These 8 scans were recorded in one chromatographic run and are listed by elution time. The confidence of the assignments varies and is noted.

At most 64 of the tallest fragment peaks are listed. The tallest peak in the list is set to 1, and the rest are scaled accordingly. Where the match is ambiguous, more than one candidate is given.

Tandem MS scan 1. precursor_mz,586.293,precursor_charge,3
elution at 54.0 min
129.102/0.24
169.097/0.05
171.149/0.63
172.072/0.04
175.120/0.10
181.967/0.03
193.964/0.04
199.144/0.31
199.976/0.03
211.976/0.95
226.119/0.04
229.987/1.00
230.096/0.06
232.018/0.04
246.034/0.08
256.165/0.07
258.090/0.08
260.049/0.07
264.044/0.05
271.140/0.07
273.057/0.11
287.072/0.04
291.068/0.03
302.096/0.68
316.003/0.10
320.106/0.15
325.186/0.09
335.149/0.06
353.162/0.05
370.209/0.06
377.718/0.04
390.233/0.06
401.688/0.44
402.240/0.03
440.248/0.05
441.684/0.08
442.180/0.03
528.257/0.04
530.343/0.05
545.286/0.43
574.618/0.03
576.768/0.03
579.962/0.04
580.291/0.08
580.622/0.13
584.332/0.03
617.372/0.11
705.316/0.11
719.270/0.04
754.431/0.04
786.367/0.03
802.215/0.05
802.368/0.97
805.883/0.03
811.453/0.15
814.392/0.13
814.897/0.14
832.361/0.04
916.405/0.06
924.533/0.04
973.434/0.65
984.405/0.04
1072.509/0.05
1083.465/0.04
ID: unknown

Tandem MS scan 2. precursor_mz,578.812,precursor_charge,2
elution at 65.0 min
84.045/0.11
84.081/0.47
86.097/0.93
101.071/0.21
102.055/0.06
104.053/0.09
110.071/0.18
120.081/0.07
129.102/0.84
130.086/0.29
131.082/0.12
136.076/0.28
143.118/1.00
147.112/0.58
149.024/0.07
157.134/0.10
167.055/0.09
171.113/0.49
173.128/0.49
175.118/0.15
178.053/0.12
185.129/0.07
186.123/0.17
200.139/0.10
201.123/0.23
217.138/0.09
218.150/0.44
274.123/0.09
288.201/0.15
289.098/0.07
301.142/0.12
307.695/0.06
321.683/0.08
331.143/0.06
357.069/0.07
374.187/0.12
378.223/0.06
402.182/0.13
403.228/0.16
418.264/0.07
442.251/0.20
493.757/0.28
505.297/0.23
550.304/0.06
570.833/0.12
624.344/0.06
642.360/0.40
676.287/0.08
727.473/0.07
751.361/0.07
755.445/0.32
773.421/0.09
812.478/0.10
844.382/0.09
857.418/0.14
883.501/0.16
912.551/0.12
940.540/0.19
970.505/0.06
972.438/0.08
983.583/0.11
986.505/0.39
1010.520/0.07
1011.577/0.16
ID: GLCGAIHSSIAK
Reliability: high, 99%
Fragment annotation: immonium K-NH3 = 84.081 | immonium L/I = 86.097 | immonium H = 110.071 | y1-H2O+ = 129.102 | y1-NH3+ = 130.086 | a2+ = 143.118 | y1+ = 147.112 | int(AI-CO) = 157.134 | b2+ = 171.113 | int(AI) = 185.129 | y2-H2O+ = 200.139 | y2-NH3+ = 201.123 | y2+ = 218.150 | b3+ = 274.123 | y6++ = 321.683 | b4+ = 331.143 | a5+ = 374.187 | y7++ = 378.223 | b5+ = 402.182 | y4+ = 418.264 | y9++ = 442.251 | y10++ = 493.757 | y5+ = 505.297 | y11++ = 550.304 | y6-H2O+ = 624.344 | y6+ = 642.360 | y7+ = 755.445 | y9+ = 883.501 | y10+ = 986.505 | b11+ = 1010.520

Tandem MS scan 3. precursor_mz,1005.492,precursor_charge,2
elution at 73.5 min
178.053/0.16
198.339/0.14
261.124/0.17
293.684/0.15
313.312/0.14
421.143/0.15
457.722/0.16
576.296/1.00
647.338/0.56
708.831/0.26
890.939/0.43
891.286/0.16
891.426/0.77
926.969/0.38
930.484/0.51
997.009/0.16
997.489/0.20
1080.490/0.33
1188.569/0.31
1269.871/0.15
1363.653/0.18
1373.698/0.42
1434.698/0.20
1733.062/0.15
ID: ASAPYFGKEEPSVAPSSTGK
Reliability: fairly high, 90%
Fragment annotation: int(PY) = 261.124 | y6+ = 576.296 | y7+ = 647.338 | b14-H2O++ = 708.831 | y17++ = 890.939 | y10+ = 930.484 | b10+ = 1080.490 | y12+ = 1188.569 | b13+ = 1363.653 | y14+ = 1373.698 | b14+ = 1434.698

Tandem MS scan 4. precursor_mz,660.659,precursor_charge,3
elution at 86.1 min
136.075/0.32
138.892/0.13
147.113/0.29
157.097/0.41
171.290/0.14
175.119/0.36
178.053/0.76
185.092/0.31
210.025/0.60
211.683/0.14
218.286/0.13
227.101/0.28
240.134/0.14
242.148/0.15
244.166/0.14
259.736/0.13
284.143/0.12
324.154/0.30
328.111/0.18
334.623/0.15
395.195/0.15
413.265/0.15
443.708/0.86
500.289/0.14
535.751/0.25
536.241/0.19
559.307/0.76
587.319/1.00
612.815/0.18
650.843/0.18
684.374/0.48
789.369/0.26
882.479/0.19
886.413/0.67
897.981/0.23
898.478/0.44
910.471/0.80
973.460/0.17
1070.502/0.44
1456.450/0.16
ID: KLECLPPEPSPDDPESVK
Reliability: fairly high, 90%
Fragment annotation: y1+ = 147.113 | int(PS-CO) = 157.097 | int(PS) = 185.092 | int(PE) = 227.101 | int(PPE) = 324.154 | int(PDD) = 328.111 | y8++ = 443.708 | y10++ = 535.751 | y5+ = 559.307 | b5+ = 587.319 | b6+ = 684.374 | y7+ = 789.369 | a8+ = 882.479 | y8+ = 886.413 | b8+ = 910.471 | y9+ = 973.460 | y10+ = 1070.502

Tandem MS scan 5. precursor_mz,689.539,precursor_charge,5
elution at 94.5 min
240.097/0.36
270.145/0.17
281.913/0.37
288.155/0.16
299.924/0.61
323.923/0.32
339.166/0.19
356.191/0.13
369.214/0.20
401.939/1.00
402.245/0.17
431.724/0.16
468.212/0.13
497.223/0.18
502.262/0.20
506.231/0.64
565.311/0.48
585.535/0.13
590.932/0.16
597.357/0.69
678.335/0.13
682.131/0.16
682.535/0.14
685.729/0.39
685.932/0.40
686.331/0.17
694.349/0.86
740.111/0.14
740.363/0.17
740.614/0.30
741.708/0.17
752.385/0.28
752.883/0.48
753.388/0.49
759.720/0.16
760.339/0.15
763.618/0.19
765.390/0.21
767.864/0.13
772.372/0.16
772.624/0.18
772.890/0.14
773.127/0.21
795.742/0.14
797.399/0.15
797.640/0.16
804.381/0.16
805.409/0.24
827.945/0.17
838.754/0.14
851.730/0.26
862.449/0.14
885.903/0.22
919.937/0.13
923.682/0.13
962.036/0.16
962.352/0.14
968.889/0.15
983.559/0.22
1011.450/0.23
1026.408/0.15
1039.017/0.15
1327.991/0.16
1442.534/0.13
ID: no reliable match

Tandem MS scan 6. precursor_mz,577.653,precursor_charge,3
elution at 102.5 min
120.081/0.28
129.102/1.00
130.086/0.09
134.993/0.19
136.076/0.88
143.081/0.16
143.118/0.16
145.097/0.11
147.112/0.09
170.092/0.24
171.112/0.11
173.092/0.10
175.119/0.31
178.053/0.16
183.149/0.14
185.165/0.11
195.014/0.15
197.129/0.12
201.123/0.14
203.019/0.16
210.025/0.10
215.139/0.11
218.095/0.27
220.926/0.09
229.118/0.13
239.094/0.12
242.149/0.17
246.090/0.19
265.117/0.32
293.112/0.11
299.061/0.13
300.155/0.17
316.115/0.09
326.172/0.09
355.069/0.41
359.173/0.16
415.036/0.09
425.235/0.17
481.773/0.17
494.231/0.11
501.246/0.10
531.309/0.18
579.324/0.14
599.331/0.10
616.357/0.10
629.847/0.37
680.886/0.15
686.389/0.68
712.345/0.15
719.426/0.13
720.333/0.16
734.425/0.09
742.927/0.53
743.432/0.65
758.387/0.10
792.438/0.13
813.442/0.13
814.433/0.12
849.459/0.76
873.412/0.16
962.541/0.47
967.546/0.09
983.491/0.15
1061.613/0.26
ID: NMLLTLEQEAKRQR picked at isotope +1
Reliability: medium, 80%
Fragment annotation: y1+ = 175.119 | a2+ = 218.095 | b2+ = 246.090 | b3+ = 359.173 | y9++ = 579.324 | y10++ = 629.847 | b6+ = 686.389 | y12-NH3++ = 734.425 | y12++ = 742.927 | y12++ isotope = 743.432

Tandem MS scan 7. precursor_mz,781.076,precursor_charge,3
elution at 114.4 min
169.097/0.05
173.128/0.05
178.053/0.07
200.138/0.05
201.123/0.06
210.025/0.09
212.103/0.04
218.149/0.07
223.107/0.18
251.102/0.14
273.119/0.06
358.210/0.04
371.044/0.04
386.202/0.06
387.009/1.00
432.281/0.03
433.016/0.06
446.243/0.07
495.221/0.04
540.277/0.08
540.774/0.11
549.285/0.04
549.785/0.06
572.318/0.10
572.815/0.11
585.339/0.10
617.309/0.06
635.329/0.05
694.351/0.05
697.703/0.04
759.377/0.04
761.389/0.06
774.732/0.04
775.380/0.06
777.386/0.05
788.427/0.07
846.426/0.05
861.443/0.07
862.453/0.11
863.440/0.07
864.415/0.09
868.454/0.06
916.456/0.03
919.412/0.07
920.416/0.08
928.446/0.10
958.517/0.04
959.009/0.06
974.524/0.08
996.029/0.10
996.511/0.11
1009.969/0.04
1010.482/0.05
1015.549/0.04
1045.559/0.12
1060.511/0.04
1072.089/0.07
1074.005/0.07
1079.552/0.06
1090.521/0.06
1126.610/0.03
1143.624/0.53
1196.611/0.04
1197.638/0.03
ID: SYVSEKDVTSAKALYEHLTAK picked at isotope +1
Reliability: fairly high, 90%
Fragment annotation: y2-H2O+ = 200.138 | y2-NH3+ = 201.123 | y2+ = 218.149 | a2+ = 223.107 | b2+ = 251.102 | y4+ = 432.281 | b6+ = 694.351 | precursor-H2O+++ = 774.732 | y7+ = 861.443 | y7+ isotope = 862.453 | y8+ = 974.524 | y18++ = 996.029 | y9+ = 1045.559

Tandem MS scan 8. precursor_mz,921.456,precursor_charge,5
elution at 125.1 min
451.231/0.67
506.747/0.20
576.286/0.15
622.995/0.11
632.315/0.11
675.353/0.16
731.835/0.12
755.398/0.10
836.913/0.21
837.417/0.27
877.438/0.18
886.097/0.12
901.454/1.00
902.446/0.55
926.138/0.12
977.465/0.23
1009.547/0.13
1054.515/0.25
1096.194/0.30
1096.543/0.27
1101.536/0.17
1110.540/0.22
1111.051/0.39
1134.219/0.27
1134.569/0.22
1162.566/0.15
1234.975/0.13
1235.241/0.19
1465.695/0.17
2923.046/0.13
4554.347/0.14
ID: RVIESGPDQLNDNEYTKFIPPNYHTPPYLTAEPEVTYHR picked at isotope +2
Reliability: very low, 35%
Other possibilities: RVIESGPDQLN(+0.98)DNEYTKFIPPNYHTPPYLTAEPEVTYHR picked at isotope +1 [very low, 5%]; RVIESGPDQLNDNEYTKFIPPN(+0.98)YHTPPYLTAEPEVTYHR picked at isotope +1 [very low, 5%]; RVIESGPDQLNDN(+0.98)EYTKFIPPNYHTPPYLTAEPEVTYHR picked at isotope +1 [very low, 5%]
Fragment annotation, taking the likeliest candidate: y7++ = 451.231 | y8-H2O++ = 506.747 | y4+ = 576.286 | y5+ = 675.353 | y14++ = 836.913 | b8-NH3+ = 837.417 | y7+ = 901.454 | b28+++ = 1096.194 | y9+ = 1101.536 | b19++ = 1110.540 | b19++ isotope = 1111.051

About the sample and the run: Organisms in this study: Homo sapiens and Mus musculus. Proteolysis was carried out with trypsin. Mass spectrometer: Q Exactive.